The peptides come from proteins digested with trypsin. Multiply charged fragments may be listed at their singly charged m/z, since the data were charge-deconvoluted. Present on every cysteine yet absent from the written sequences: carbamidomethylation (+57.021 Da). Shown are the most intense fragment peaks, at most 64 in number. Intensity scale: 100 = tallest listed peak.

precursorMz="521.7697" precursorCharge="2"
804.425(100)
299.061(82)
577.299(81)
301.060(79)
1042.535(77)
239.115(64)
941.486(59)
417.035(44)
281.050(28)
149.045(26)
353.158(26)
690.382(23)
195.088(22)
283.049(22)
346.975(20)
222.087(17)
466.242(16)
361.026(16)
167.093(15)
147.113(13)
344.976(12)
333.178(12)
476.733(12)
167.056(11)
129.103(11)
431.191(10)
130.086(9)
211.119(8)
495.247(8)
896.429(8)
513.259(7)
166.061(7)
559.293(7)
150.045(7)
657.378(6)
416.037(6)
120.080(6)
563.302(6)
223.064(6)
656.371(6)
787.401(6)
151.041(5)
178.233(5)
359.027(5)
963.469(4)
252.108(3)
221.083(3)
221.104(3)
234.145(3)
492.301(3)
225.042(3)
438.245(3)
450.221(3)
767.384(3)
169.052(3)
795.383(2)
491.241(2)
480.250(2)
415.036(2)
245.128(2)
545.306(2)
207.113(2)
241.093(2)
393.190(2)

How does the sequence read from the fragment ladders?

The neutral mass calculated from the precursor m/z 521.7697 and charge 2+ is 1041.525 Da.

y ions read from the C-terminal end; the starting point is water plus a proton (19.018):
y1 147.113: +128.095 = K
y 333.178: +186.065 = possibly W, or A + D, or E + G (order not shown)
y 480.250: +147.072 = F
y 577.299: +97.049 = P
y 690.382: +113.083 = L/I
y 804.425: +114.043 = N
y 941.486: +137.061 = H
Final y -> MH+: 101.05 = T

Stepping through the b ions from the N-terminus, beginning from a proton (1.007):
b2 239.115: +238.108 = possibly H + T (order not shown)
b3 353.158: +114.043 = N
b4 466.242: +113.084 = L/I
b 767.384: +301.142 = a gap that this step does not resolve
b 896.429: +129.045 = E
Spacing between the final b ion and MH+ minus water: 128.09 = K

Across the two ladders, b 767.384 to the complement of y 333.178: 57.02 = G

The matching peptide is THNLPFGEK; 1041.524 Da is its calculated mass. The steps do not tell L from I, so the letters chosen there are not shown by the ladders.

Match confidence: 0.99
Peak labels: 804.425 is y7, 577.299 is y5, 1042.535 is precursor, 239.115 is b2, 941.486 is y8, 353.158 is b3, 690.382 is y6, 466.242 is b4, 147.113 is y1, 333.178 is y3, 129.103 is y1-H2O, 431.191 is internal PFGE, 130.086 is y1-NH3, 211.119 is a2, 896.429 is b8, 513.259 is precursor-NH3^2, 559.293 is y5-H2O, 120.080 is imm F, 787.401 is y7-NH3, 252.108 is internal HN, 221.104 is b2-H2O, 438.245 is a4, 767.384 is b7, 480.250 is y4, 245.128 is internal PF